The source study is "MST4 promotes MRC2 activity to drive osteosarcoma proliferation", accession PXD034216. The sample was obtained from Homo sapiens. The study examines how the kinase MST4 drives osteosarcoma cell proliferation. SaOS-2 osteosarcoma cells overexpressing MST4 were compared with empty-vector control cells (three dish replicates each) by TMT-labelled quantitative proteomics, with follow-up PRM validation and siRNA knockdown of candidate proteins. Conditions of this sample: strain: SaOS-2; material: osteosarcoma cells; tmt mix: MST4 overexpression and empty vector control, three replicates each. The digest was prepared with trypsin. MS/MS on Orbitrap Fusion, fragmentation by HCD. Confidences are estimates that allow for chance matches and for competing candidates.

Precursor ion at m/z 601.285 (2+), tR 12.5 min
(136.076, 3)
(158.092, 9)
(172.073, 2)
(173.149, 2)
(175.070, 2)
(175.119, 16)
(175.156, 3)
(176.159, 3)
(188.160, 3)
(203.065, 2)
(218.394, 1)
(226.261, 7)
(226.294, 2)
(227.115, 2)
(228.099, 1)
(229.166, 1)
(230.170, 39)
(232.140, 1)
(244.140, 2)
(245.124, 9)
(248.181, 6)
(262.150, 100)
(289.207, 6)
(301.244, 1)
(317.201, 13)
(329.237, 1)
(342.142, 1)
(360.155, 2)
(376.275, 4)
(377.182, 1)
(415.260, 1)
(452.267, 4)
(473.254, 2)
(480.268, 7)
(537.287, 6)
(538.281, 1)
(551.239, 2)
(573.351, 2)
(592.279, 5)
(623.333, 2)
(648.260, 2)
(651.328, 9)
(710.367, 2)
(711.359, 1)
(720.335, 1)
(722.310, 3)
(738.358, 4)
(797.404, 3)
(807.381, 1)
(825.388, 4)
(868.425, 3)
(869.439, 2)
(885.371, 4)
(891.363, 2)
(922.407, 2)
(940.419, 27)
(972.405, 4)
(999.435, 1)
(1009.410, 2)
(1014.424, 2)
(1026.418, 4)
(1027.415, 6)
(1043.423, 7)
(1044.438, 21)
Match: [TMT6plex]-SYGNSSDSR
Match probability: 99%
Formula: C45[13C]4H77N14[15N]O20 | Share of listed intensity explained: 73% | Bonds covered: 8 of 8 | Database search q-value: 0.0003 | Order not shown by the fragments: none
Peaks accounted for:
ion	m/z
Y immonium	136.076
y1-17	158.092
internal-GN	172.073
internal-SS	175.070
y1	175.119
internal-SD	203.065
cleaved tag	230.170
y2-18	244.140
y2-17	245.124
y2	262.150
a1	289.207
b1	317.201
y3-17	360.155
y3	377.182
a2	452.267
b2	480.268
b3	537.287
y5	551.239
precursor-18^2+	592.279
a4	623.333
y6-17	648.260
b4	651.328
a5	710.367
y7	722.310
b5	738.358
b6-18	807.381
b6	825.388
y8	885.371
b7-18	922.407
b7	940.419